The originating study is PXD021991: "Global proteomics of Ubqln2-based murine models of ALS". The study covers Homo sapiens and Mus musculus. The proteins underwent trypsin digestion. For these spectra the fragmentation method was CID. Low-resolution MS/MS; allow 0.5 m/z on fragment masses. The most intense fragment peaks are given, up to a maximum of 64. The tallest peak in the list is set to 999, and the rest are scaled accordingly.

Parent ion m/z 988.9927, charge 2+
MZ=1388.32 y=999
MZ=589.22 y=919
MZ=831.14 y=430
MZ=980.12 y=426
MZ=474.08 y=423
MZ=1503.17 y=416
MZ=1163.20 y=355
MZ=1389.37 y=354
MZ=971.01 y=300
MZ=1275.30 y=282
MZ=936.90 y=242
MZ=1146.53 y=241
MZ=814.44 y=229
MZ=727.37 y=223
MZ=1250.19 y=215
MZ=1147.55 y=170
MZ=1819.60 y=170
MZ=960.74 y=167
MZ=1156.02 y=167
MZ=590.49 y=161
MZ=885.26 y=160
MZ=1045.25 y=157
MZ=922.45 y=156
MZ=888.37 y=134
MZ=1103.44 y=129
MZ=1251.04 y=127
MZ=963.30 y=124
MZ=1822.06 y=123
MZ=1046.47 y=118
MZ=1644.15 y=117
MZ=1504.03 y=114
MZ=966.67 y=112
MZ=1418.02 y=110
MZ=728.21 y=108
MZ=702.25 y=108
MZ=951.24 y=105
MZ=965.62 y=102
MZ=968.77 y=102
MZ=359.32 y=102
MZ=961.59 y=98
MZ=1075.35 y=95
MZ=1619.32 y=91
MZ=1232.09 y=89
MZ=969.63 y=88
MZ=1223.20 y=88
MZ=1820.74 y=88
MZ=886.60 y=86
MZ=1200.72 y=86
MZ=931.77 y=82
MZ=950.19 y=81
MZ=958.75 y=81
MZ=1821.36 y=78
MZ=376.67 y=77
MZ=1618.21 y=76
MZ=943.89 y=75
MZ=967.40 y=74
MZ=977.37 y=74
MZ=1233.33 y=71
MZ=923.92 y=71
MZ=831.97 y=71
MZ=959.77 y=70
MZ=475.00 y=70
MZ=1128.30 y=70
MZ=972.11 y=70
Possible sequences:
1. [+229.1629]-EDDLETC[+57.0215]ASPALLTGR - 99%
Formula: C79[13C]4H138N21[15N]O31S
Calculated monoisotopic mass: 1975.9724 Da
Bond coverage: 8 of 15
Protein: Leucine-rich repeat and fibronectin type-III domain-containing protein 5 (Lrfn5, Q8BXA0)
Annotation: y13 1388.32, b3 589.22, b5 831.14, parent-H2O^2 980.12, b2 474.08, b8 1163.20, y13 13C 1389.37, y12 1275.30, y11 1146.53, y8 814.44, y7 727.37, b9 1250.19, y11 13C 1147.55, y9 885.26, y10 1045.25, b9 13C 1251.04, y7 13C 728.21, b4 702.25, b5 13C 831.97, b2 13C 475.00, y11-H2O 1128.30